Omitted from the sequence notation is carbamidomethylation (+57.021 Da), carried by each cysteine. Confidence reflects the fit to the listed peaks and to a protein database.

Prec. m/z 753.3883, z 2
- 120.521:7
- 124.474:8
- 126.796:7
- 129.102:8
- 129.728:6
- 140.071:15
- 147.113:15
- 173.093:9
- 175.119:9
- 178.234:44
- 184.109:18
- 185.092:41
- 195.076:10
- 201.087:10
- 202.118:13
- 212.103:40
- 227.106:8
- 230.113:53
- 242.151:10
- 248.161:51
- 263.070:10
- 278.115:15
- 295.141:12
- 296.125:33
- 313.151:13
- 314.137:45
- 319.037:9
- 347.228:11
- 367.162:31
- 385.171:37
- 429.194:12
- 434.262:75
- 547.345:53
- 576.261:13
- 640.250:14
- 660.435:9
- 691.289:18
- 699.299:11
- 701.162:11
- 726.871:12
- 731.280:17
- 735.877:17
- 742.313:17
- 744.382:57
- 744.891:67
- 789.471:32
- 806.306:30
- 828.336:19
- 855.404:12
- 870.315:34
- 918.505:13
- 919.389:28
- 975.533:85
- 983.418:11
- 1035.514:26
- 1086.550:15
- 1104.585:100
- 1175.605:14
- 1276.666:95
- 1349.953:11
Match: QTTAEGEEIISVTK (prob. 99%)
PTMs: none; Chemical formula: C63H108N16O26; Precursor error: -0.0 ppm; Bonds covered: 12 of 13; Protein match: Uncharacterized protein LOC113494126 isoform X1 (LOC113494126, A0A7E5VIJ3); Protein positions: 3476-3489; Observed mass: 1504.762 Da; Order not fixed by the main ion series: Q1-T2
Fragment annotation: 129.102: y1-H2O, 147.113: y1, 173.093: internal-TA, 201.087: internal-AE, 202.118: a2, 212.103: b2-H2O, 230.113: b2, 248.161: y2, 313.151: b3-H2O, 314.137: b3-NH3, 347.228: y3, 385.171: b4-NH3, 434.262: y4, 547.345: y5, 660.435: y6, 699.299: b7-H2O, 744.382: prec-H2O²⁺, 789.471: y7, 828.336: b8-H2O, 918.505: y8, 975.533: y9, 1086.550: y10-H2O, 1104.585: y10, 1175.605: y11, 1276.666: y12

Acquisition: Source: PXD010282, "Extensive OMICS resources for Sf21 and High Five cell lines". Organisms in this study: Spodoptera frugiperda and Trichoplusia ni. Recorded for this sample: strain: High Five; material: cells; extract: tryptic peptides, high pH reversed-phase prefractionated; method: MaxQuant Andromeda peak list, HCD FTMS. Digestion protease: trypsin. Note that fragments of known charge are reported as if singly charged.